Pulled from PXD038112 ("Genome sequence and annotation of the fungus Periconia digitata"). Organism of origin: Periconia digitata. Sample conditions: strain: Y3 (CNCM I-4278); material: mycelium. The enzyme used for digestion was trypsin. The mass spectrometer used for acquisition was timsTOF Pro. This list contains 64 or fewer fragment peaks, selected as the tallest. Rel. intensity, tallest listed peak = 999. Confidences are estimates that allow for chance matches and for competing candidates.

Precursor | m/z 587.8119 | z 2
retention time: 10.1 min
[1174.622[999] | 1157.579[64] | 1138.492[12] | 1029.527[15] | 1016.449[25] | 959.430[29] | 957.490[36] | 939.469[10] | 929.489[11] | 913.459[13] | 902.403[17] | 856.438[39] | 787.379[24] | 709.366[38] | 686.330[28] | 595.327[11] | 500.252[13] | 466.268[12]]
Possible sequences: {"RAPNGVNFTAK": "90%"}
Share of listed intensity explained: 83%
Backbone bonds with an ion: 4 of 10
Precursor neutral mass: 1173.609 Da
Cleavage: one end was not made by the enzyme
Marked peaks: {"y4": 466.268, "b6": 595.327, "b7": 709.366, "b8": 856.438, "b9": 957.490, "y9-H2O": 929.489, "b9-H2O": 939.469, "prec": 1174.622}